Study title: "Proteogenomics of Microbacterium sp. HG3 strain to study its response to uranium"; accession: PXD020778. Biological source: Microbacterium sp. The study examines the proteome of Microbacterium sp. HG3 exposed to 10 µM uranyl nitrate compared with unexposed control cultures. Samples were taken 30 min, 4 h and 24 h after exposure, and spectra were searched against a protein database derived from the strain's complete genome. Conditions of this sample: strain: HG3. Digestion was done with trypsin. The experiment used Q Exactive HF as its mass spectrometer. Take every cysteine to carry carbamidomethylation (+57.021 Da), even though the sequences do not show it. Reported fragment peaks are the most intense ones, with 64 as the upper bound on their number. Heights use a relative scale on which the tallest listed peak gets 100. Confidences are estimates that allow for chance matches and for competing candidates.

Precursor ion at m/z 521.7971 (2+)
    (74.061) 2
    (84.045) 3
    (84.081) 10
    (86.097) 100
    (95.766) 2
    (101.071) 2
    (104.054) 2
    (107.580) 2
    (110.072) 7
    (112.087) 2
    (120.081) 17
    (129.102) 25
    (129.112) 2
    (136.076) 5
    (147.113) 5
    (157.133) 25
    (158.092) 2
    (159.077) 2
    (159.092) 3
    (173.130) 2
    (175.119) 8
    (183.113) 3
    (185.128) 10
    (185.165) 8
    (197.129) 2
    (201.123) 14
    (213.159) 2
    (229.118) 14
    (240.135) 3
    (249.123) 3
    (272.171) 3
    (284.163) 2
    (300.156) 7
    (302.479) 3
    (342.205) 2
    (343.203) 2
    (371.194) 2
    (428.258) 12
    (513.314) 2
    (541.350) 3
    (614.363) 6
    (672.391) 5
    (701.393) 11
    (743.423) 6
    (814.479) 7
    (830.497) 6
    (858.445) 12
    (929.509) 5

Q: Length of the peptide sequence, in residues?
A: Residues: 9.

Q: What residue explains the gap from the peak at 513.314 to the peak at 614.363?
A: Spacing 101.049 -> threonine (T), residue mass 101.048.

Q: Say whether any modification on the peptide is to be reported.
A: No modifications to list.

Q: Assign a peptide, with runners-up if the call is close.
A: LDLSTLQPR
Assignment confidence: confident, 99%

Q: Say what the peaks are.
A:
  175.119 y1 +R
  272.171 y2 +P
  513.314 y4 +LQ
  614.363 y5 +T
  701.393 y6 +S
  814.479 y7 +L
  929.509 y8 +D
  229.118 b2 +LD
  342.205 b3 +L
  158.092 y1-17
  201.123 a2
  74.061 immonium T
  84.045 immonium Q-17
  86.097 immonium L/I
  101.071 immonium Q
  112.087 immonium R-17
Likely co-fragmented peptide: AIDAMIPVGR/2 at m/z 521.79, with b2 185.128, b3 300.156, b4 371.194, y4 428.258, y5 541.350, y6 672.391, y7 743.423, y8 858.445